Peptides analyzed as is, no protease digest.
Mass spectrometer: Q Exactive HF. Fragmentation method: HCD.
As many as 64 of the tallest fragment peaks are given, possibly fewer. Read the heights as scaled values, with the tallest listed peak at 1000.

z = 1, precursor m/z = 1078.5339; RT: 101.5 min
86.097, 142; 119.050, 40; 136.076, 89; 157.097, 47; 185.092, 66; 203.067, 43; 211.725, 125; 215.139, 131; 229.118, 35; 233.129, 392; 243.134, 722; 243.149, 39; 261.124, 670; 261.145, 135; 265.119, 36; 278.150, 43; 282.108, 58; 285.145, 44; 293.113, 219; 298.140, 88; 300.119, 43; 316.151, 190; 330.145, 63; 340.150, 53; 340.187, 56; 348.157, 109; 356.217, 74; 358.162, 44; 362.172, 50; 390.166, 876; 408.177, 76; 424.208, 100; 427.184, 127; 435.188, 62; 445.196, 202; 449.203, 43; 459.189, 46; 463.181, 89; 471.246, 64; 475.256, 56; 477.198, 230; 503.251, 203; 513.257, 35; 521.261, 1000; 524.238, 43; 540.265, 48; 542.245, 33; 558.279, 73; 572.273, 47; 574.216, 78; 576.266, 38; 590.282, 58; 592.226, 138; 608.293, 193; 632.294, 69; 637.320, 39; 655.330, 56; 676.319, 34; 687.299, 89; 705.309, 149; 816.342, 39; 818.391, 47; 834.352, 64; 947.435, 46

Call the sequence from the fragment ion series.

The precursor's neutral mass is 1077.527 Da, given m/z 1078.5339 and charge 1+.

y ladder, starting at 19.018 for water plus a proton, read from the C-terminus:
y2 261.145: +242.127 = possibly E + L/I, or K + N (order not shown)
y3 424.208: +163.063 = Y
y4 521.261: +97.053 = P
y5 608.293: +87.032 = S
Going from the last y ion to the whole peptide (MH+): 470.24 = unidentified residues

We read the b series from the N-terminus, starting from a proton (1.007):
b2 243.134: +242.127 = possibly E + L/I, or K + N (order not shown)
b3 356.217: +113.083 = L/I
b4 471.246: +115.029 = D
b5 558.279: +87.033 = S
b6 655.330: +97.051 = P
b7 818.391: +163.061 = Y
b8 947.435: +129.044 = E
Remainder from the last b ion to MH+ minus water: 113.09 = L/I

Partial sequence: [242.127 Da]LDSPYEL. L is written for L/I.

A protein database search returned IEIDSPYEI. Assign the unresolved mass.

242.127 = IE (calculated 242.127)
Whole peptide: calculated 1077.523 Da, measured 1077.527.

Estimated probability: 0.99
Fragment assignments:
- 86.097: L/I immonium
- 136.076: Y immonium
- 215.139: a2
- 243.134: b2
- 261.145: y2
- 282.108: internal DSP-H2O
- 298.140: internal IDS-H2O
- 300.119: internal DSP
- 316.151: internal IDS
- 330.145: internal SPY-H2O
- 340.150: internal EID-H2O
- 348.157: internal SPY
- 356.217: b3
- 358.162: internal EID
- 390.166: internal PYE
- 424.208: y3
- 445.196: internal EIDS
- 463.181: internal DSPY
- 471.246: b4
- 477.198: internal SPYE
- 503.251: y4-H2O
- 521.261: y4
- 540.265: b5-H2O
- 558.279: b5
- 590.282: y5-H2O
- 608.293: y5
- 637.320: b6-H2O
- 655.330: b6
- 705.309: y6-H2O
- 818.391: b7
- 947.435: b8